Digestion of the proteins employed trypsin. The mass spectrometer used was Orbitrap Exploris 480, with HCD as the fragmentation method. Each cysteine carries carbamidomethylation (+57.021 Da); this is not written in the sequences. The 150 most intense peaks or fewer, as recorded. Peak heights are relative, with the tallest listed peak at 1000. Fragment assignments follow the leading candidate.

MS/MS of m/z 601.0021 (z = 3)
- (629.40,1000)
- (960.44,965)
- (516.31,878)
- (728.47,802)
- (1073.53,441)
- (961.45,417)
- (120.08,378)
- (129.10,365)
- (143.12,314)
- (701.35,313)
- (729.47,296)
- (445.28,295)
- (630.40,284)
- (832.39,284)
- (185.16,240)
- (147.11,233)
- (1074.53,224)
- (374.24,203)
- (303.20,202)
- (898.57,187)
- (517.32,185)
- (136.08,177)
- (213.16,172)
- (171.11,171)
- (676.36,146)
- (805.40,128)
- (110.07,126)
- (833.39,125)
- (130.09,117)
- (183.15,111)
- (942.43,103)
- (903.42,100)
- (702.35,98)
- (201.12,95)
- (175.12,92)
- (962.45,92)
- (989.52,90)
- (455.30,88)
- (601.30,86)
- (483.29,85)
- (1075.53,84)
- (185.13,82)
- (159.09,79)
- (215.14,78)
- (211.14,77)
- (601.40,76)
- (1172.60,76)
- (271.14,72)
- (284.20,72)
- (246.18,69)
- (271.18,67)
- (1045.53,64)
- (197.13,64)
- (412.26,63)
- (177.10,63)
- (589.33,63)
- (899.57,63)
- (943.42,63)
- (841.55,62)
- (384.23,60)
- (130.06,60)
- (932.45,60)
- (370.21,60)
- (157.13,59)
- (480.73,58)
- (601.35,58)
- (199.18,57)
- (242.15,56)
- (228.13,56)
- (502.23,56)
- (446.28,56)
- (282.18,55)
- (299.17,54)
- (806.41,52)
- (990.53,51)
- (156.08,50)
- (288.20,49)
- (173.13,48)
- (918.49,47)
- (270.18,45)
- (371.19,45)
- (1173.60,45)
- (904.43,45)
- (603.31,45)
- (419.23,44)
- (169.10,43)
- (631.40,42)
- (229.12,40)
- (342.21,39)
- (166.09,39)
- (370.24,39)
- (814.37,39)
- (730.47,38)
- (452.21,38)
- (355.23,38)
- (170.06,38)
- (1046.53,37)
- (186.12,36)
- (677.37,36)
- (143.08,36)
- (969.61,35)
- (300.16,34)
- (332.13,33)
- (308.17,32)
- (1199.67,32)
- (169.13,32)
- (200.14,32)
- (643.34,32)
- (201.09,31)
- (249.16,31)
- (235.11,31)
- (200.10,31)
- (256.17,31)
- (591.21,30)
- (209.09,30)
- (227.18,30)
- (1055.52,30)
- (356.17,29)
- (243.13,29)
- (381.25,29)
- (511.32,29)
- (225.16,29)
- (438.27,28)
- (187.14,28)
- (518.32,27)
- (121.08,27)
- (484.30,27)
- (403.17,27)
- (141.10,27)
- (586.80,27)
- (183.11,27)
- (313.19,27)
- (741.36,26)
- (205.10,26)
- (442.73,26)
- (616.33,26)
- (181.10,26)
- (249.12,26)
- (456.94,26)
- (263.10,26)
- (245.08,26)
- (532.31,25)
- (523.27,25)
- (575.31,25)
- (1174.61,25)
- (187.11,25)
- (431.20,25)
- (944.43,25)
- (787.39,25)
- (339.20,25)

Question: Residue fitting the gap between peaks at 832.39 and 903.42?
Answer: gap=71.03; residue=alanine (A); residue mass=71.04

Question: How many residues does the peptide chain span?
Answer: The peptide has 18 residues.

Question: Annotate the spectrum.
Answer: y_1 +K = 147.11; y_2 +V = 246.18; y_3 +G = 303.20; y_4 +A = 374.24; y_5 +A = 445.28; y_6 +A = 516.31; y_7 +L = 629.40; y_8 +V = 728.47; y_9 +I = 841.55; y_10 +G = 898.57; y_11 +A = 969.61; b_3 +KLQ = 370.24; b_6 +ESD = 701.35; b_7 +M = 832.39; b_8 +A = 903.42; b_8++ = 452.21; b_9 +G = 960.44; b_9++ = 480.73; b_10 +I = 1073.53; b_11 +V = 1172.60; b_11++ = 586.80; b_12++ +L = 643.34; y_1-H2O = 129.10; y_1-NH3 = 130.09; b_2-NH3 = 225.16; b_7-H2O = 814.37; b_9-H2O = 942.43; b_9-NH3 = 943.42; b_10-H2O = 1055.52; a_9 = 932.45; internal AA = 143.08; internal LA-CO = 157.13; internal LA = 185.13; internal IV-CO = 185.16; internal AAG = 200.10; internal IV = 213.16; internal AGV = 228.13; internal LQ = 242.15; internal LAA = 256.17; internal GIV = 270.18; internal AAAG = 271.14; internal VLA = 284.20; internal AAGV = 299.17; internal VLAA = 355.23; y_5 13C = 446.28; y_6 13C = 517.32; y_6 13C2 = 518.32; y_7 13C = 630.40; y_7 13C2 = 631.40; b_6 13C = 702.35; y_8 13C = 729.47; y_8 13C2 = 730.47; b_7 13C = 833.39; y_10 13C = 899.57; b_8 13C = 904.43; b_9-NH3 13C = 944.43; b_9 13C = 961.45; b_9 13C2 = 962.45; b_10 13C = 1074.53; b_10 13C2 = 1075.53; b_11 13C = 1173.60; b_11 13C2 = 1174.61

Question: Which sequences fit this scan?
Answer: KLQESDMAGIVLAAAGVK
ID confidence: 0.99
Other candidates: n/a
Likely also present: AVEAMVPIAIESGINSAK, charge 3, m/z 600.66; its peaks: b_2 = 171.11; b_3 = 300.16; b_4 = 371.19; y_4 = 419.23; b_5 = 502.23; y_5 = 532.31; y_6 = 589.33; y_7 = 676.36; y_8 = 805.40; y_9 = 918.49; y_10 = 989.52; y_12 = 1199.67